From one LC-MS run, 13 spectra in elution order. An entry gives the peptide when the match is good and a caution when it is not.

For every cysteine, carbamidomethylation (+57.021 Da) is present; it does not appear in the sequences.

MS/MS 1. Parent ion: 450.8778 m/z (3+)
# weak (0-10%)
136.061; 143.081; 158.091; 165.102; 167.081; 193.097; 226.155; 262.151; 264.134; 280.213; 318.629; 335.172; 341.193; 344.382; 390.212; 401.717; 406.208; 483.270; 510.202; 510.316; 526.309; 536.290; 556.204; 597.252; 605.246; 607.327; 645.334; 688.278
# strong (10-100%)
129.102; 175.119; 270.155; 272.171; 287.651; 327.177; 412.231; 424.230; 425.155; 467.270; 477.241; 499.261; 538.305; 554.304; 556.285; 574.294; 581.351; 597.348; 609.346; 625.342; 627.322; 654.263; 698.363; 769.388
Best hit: S(+79.97)RTPPSAPSQSR [low]; or SRT(+79.97)PPSAPSQSR [low]; or SRTPPS(+79.97)APSQSR [very low]
Peak assignments (first sequence): y(5)-H2O = 556.285 | y(5) = 574.294 | y(6)-H2O = 627.322 | y(4) = 477.241 | y(5)++ = 287.651 | y(1) = 175.119 | b(3) = 425.155 | b(3)-H3PO4 = 327.177 | b(4)-H3PO4 = 424.230 | y(6) = 645.334 | b(6)-H2O = 688.278 | y(8)-H2O++ = 406.208 | y(2) = 262.151 | y(3) = 390.212 | y(1)-NH3 = 158.091

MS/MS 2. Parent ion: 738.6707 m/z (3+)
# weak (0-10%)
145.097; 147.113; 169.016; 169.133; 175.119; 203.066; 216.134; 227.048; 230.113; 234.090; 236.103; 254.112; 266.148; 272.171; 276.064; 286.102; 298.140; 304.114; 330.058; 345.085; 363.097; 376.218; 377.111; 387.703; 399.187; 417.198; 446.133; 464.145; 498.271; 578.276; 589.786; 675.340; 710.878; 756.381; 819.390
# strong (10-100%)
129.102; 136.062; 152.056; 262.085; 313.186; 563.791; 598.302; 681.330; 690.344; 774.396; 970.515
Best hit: TCDSITPSKSS(+79.97)PVPVSDTQK [medium]; or TCDSIT(+79.97)PSKSSPVPVSDTQK [very low]; or TCDSITPSKS(+79.97)SPVPVSDTQK [very low]
Peak assignments (first sequence): y(7) = 774.396 | y(11)-H3PO4++ = 563.791 | b(2) = 262.085 | y(1)-H2O = 129.102 | y(9) = 970.515 | int(PSK) = 313.186 | y(5) = 578.276 | y(7)++ = 387.703 | b(3) = 377.111 | y(3) = 376.218 | b(4) = 464.145 | b(4)-H2O = 446.133 | int(SDT-H2O) = 286.102 | y(15)++ = 819.390 | y(7)-H2O = 756.381 | a(2) = 234.090 | int(CDS) = 363.097 | int(PVSD) = 399.187 | int(DSIT) = 417.198 | y(1) = 147.113 | int(CDS-H2O) = 345.085 | int(SDT) = 304.114

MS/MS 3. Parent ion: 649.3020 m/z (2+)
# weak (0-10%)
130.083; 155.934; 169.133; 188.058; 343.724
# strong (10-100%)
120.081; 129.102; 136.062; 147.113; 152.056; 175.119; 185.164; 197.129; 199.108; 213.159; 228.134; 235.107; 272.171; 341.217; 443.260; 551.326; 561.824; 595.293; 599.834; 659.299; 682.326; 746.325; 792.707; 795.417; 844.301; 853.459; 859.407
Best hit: IVQISGNS(+79.97)M(+15.99)PR [medium]; or IVQIS(+79.97)GNSM(+15.99)PR [very low]
Peak assignments (first sequence): y(7)-H3PO4 = 746.325 | a(2) = 185.164 | y(2) = 272.171 | b(3) = 341.217 | b(2) = 213.159 | y(1) = 175.119 | int(VQ) = 228.134 | y(7) = 844.301 | y(8)-H3PO4 = 859.407

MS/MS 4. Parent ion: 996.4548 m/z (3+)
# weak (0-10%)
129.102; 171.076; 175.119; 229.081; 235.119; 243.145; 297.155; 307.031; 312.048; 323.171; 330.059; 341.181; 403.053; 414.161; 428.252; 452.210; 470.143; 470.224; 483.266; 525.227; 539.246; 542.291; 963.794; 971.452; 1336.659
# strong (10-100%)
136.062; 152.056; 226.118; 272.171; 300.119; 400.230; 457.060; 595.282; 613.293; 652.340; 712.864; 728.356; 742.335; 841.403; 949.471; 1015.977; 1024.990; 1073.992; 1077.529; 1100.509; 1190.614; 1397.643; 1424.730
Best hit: (+42.01)-ADANKAEVPGATGGDS(+79.97)PHLQPAEPPGEPR [medium]; or (+42.01)-ADANKAEVPGAT(+79.97)GGDSPHLQPAEPPGEPR [very low]
Peak assignments (first sequence): y(6) = 652.340 | y(21)-H3PO4++ = 1024.990 | y(9) = 949.471 | y(2) = 272.171 | b(8) = 841.403 | b(3) = 300.119 | b(7) = 742.335 | y(10) = 1077.529 | y(11) = 1190.614 | b(6) = 613.293 | y(13)++ = 712.864 | int(QP) = 226.118 | y(13) = 1424.730 | b(6)-H2O = 595.282 | b(2) = 229.081 | int(KAEV) = 428.252 | int(PH) = 235.119 | precursor-H3PO4+++ = 963.794 | y(1) = 175.119 | b(5)-NH3 = 525.227 | b(4) = 414.161 | int(QPA) = 297.155 | int(NK) = 243.145

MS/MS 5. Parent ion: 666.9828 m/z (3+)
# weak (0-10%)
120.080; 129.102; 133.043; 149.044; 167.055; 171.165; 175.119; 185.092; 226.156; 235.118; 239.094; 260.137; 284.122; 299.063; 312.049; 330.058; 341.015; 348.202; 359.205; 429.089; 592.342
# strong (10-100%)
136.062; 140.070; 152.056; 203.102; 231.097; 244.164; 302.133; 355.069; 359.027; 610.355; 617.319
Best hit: TEAACLSAPHLAS(+79.97)PPATPK [low]
Peak assignments: y(6) = 610.355 | a(2) = 203.102 | b(2) = 231.097 | y(2) = 244.164 | b(3) = 302.133 | y(6)-H2O = 592.342 | y(1)-H2O = 129.102 | imm(C(cam)) = 133.043 | y(2)-H2O = 226.156 | b(3)-H2O = 284.122 | int(PHL) = 348.202

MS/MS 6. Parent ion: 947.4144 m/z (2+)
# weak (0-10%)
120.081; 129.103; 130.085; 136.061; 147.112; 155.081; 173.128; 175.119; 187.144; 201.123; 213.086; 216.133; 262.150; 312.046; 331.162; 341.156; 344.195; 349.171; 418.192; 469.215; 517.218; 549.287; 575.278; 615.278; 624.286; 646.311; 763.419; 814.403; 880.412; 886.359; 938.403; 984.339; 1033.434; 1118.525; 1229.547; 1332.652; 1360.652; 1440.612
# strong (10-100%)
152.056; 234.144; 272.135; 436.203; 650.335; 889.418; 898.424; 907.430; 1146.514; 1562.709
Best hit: RDS(+79.97)QSSNEFLTISDSK [fairly high]; or RDSQSS(+79.97)NEFLTISDSK [very low]; or RDSQS(+79.97)SNEFLTISDSK [very low]
Peak assignments (first sequence): precursor-H3PO4++ = 898.424 | y(2) = 234.144 | y(4) = 436.203 | y(6) = 650.335 | b(14)-H3PO4 = 1562.709 | b(2) = 272.135 | b(10)-H3PO4 = 1146.514 | precursor-H2O++ = 938.403 | y(1)-H2O = 129.103 | b(3)-H3PO4 = 341.156 | y(5) = 549.287 | b(12)-H3PO4 = 1360.652 | y(3) = 349.171 | b(8) = 984.339 | b(8)-H3PO4 = 886.359 | b(9)-H3PO4 = 1033.434 | b(4)-H3PO4 = 469.215 | y(7) = 763.419 | y(1) = 147.112 | y(4)-H2O = 418.192 | b(11)-H3PO4++ = 624.286 | y(2)-H2O = 216.133 | b(12)-H2O = 1440.612 | imm(F) = 120.081 | y(1)-NH3 = 130.085 | int(IS) = 201.123 | int(IS-CO) = 173.128 | b(9)-H3PO4++ = 517.218 | y(3)-H2O = 331.162

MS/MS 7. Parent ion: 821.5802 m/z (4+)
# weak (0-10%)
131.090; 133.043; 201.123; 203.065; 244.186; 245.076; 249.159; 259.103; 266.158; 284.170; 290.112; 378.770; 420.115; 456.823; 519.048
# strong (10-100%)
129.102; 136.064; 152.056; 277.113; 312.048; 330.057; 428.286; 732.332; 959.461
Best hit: DSGCYIS(+79.97)SGNSDNGKEDLESENLSDM(+15.99)VHK [very low]; or DSGCYISSGNS(+79.97)DNGKEDLESENLSDM(+15.99)VHK [very low]; or DSGCYISS(+79.97)GNSDNGKEDLESENLSDM(+15.99)VHK [very low]; or DSGCYISSGNSDNGKEDLES(+79.97)ENLSDM(+15.99)VHK [very low]
Peak assignments (first sequence): y(6) = 732.332 | y(1)-H2O = 129.102 | y(8) = 959.461 | b(2) = 203.065 | b(4) = 420.115 | imm(C(cam)) = 133.043 | y(2) = 284.170 | y(2)-H2O = 266.158

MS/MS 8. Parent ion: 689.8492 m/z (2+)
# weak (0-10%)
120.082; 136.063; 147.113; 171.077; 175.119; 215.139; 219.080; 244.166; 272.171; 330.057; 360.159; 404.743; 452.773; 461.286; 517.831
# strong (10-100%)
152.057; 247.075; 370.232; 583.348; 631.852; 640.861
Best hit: DMLLS(+79.97)PTLRPR [high]
Peak assignments: precursor-H3PO4++ = 640.861 | y(10)-H3PO4++ = 583.348 | y(6)++ = 370.232 | b(2) = 247.075 | y(9)-H3PO4++ = 517.831 | y(8)-H3PO4++ = 461.286 | y(2) = 272.171 | y(7)-H3PO4++ = 404.743 | b(3) = 360.159 | a(2) = 219.080 | y(1) = 175.119 | int(TL) = 215.139

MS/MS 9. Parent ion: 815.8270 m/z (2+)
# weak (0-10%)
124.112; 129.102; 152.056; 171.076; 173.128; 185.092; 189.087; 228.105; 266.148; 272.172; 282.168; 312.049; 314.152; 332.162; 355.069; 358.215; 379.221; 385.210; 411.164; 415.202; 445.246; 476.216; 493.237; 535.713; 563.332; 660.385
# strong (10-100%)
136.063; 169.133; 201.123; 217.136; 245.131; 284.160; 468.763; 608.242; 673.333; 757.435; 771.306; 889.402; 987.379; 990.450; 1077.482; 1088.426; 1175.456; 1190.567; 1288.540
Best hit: LMLSTSEYS(+79.97)QS(+79.97)PK [fairly high]
Peak assignments: a(2) = 217.136 | b(2) = 245.131 | y(6)-H3PO4 = 771.306 | y(10)-H3PO4 = 1175.456 | y(8)-H3PO4 = 987.379 | y(9)-H3PO4 = 1088.426 | y(11)-H3PO4 = 1288.540 | y(5)-H3PO4 = 608.242 | int(LS) = 201.123 | b(3) = 358.215 | y(3) = 411.164 | int(MLS) = 332.162 | int(LS-CO) = 173.128 | int(ST-H2O) = 171.076 | int(MLS-H2O) = 314.152 | y(1)-H2O = 129.102 | int(ST) = 189.087 | b(4) = 445.246

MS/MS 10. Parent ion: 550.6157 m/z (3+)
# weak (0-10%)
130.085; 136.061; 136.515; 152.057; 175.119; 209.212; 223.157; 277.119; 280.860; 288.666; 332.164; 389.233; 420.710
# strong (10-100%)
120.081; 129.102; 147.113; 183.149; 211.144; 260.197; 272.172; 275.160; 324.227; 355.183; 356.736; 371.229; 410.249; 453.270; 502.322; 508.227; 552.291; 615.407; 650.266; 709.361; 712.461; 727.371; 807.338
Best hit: GRLT(+79.97)PSDMPLLELK [high]
Peak assignments: y(6) = 712.461 | b(7)-H3PO4 = 709.361 | b(4)-H3PO4 = 410.249 | b(7) = 807.338 | int(PL-CO) = 183.149 | int(PL) = 211.144 | int(PLLE) = 453.270 | y(4) = 502.322 | y(2) = 260.197 | y(6)++ = 356.736 | y(5) = 615.407 | y(1)-H2O = 129.102 | int(PLL) = 324.227 | y(3)-H2O = 371.229 | b(4) = 508.227 | b(7)-H3PO4++ = 355.183 | y(1) = 147.113 | b(8)-H3PO4++ = 420.710 | y(1)-NH3 = 130.085

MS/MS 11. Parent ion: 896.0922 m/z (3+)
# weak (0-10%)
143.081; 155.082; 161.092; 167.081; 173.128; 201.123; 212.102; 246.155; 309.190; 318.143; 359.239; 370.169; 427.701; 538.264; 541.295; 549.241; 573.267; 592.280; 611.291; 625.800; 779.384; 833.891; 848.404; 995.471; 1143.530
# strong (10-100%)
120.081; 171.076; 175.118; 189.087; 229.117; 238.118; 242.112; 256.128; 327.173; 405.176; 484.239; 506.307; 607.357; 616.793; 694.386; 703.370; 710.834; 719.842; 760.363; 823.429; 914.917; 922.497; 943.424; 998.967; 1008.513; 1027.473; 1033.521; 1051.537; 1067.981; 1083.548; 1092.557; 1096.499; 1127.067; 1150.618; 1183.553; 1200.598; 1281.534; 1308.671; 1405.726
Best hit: STFS(+79.97)PAPRPEMPGTVEVESTFLAR [high]
Peak assignments: y(9) = 1051.537 | y(7) = 823.429 | y(8) = 922.497 | y(20)++ = 1092.557 | y(6) = 694.386 | y(18)++ = 1008.513 | b(11)-H3PO4 = 1183.553 | int(PGT-H2O) = 238.118 | imm(F) = 120.081 | y(10) = 1150.618 | b(11) = 1281.534 | y(21)-H3PO4++ = 1127.067 | y(22)-H3PO4++ = 1200.598 | y(9)-H2O = 1033.521 | int(PGT) = 256.128 | b(2)-H2O = 171.076 | y(13) = 1405.726 | y(13)++ = 703.370 | y(1) = 175.118 | b(2) = 189.087 | y(4) = 506.307 | y(5) = 607.357 | y(20)-H2O++ = 1083.548 | int(PGTVE) = 484.239 | b(4)-H3PO4 = 405.176 | int(VE) = 229.117 | b(14)-H3PO4++ = 719.842 | y(12) = 1308.671 | int(TV) = 201.123 | b(6)-H3PO4 = 573.267 | int(PRPEM) = 611.291 | a(2) = 161.092 | b(16)-H3PO4++ = 833.891 | y(2) = 246.155 | y(3) = 359.239 | int(PG) = 155.082 | b(3)-H2O = 318.143 | b(11)-H3PO4++ = 592.280 | int(TV-CO) = 173.128

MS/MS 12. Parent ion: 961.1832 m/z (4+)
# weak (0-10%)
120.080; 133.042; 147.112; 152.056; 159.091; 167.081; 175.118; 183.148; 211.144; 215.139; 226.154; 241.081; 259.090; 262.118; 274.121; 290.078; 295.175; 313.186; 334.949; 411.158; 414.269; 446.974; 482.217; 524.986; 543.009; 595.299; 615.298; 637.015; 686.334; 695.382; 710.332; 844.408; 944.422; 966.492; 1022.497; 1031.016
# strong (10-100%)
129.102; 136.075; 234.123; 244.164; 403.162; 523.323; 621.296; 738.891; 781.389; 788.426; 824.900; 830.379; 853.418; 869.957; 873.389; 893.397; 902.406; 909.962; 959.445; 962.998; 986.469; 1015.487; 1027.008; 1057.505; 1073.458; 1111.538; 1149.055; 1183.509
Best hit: KEDLEAEEEYSSLCELLGSPEQRPGMQDPLS(+79.97)PK [fairly high]
Peak assignments: y(16)-H3PO4++ = 853.418 | y(16)++ = 902.406 | y(5)-H3PO4 = 523.323 | y(17)-H3PO4++ = 909.962 | y(14)-H3PO4++ = 781.389 | y(5) = 621.296 | y(2) = 244.164 | y(14)++ = 830.379 | y(15)-H3PO4++ = 824.900 | imm(Y) = 136.075 | y(16)-H2O++ = 893.397 | b(9) = 1073.458 | y(1)-H2O = 129.102 | int(LCE) = 403.162 | y(18)++ = 1015.487 | int(PL-CO) = 183.148 | b(5) = 615.298 | b(8) = 944.422 | b(6) = 686.334 | y(3)-H3PO4 = 313.186 | int(CE) = 290.078 | y(19)-H3PO4++ = 1031.016 | y(18)-H3PO4++ = 966.492 | int(EE) = 259.090 | int(PL) = 211.144 | int(EE-H2O) = 241.081 | y(2)-H2O = 226.154 | int(LC) = 274.121 | imm(C(cam)) = 133.042 | y(3) = 411.158 | y(1) = 147.112

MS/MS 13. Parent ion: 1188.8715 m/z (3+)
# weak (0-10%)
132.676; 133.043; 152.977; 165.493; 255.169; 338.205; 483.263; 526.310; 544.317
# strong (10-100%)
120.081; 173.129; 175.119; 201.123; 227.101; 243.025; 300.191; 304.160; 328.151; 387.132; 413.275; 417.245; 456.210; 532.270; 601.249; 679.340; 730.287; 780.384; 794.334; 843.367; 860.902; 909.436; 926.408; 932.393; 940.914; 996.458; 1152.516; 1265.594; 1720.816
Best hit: SLVLMPESSAEEITVCPETQLS(+79.97)SSETFDLER [low]; or SLVLMPESSAEEITVCPETQLSS(+79.97)SETFDLER [low]
Peak assignments (first sequence): b(3) = 300.191 | y(11)-H3PO4 = 1265.594 | y(3) = 417.245 | y(10)-H3PO4 = 1152.516 | b(4) = 413.275 | b(2) = 201.123 | y(16)-H3PO4++ = 940.914 | y(15)-H3PO4++ = 860.902 | y(6) = 780.384 | int(PESSAE) = 601.249 | y(4) = 532.270 | int(CPE) = 387.132 | y(1) = 175.119 | y(15)-H3PO4 = 1720.816 | a(2) = 173.129 | y(8) = 996.458 | y(2) = 304.160 | y(5) = 679.340 | int(PE) = 227.101 | y(7) = 909.436 | int(PET) = 328.151 | int(PETQ) = 456.210 | imm(F) = 120.081 | b(5) = 544.317 | b(5)-H2O = 526.310 | imm(C(cam)) = 133.043

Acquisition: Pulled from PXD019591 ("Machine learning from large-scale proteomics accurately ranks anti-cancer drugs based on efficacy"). The sample analysed here came from Homo sapiens. Sample details: material: cancer cell line. Proteins were cut into peptides with trypsin. Which instrument? Q Exactive Plus.